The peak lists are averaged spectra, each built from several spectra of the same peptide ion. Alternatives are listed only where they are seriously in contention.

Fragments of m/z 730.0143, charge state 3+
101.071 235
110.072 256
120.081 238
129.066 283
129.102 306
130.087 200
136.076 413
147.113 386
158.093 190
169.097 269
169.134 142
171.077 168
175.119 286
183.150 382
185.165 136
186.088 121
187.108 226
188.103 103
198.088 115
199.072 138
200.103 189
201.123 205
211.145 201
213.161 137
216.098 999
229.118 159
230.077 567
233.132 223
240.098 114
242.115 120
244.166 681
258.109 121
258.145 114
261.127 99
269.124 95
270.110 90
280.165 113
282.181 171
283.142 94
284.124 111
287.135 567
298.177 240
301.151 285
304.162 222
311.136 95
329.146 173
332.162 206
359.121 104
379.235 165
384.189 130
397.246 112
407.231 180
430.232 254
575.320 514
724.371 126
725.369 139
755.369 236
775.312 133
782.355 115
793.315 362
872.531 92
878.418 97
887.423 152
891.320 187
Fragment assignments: 147.11 is y1+ | 430.23 is y4+ | 755.37 is y7+ | 782.36 is y14++ | 887.42 is y16++ | 216.10 is b2+ | 287.14 is b3+ | 129.10 is y1-H2O+ | 130.09 is y1-NH3+ | 258.15 is y2-H2O+ | 891.32 is y8-NH3+ | 878.42 is y16-H2O++ | 198.09 is b2-H2O+ | 199.07 is b2-NH3+ | 269.12 is b3-H2O+ | 270.11 is b3-NH3+ | 188.10 is a2+ | 280.17 is int(PIS-H2O) | 284.12 is int(PGE) | 298.18 is int(PIS) | 397.25 is int(PISV) | 101.07 is imm. Q
Suggested sequence: TNAQPISVIQIDDPNNPGEK with a potassium ion in place of a proton (+37.956 Da) (unlocalised) (90%)
Protein: Uncharacterized protein YebY (yebY, P64506)
Species: Escherichia coli

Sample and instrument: The biological source of the sample is Escherichia coli. For these spectra the fragmentation method was HCD.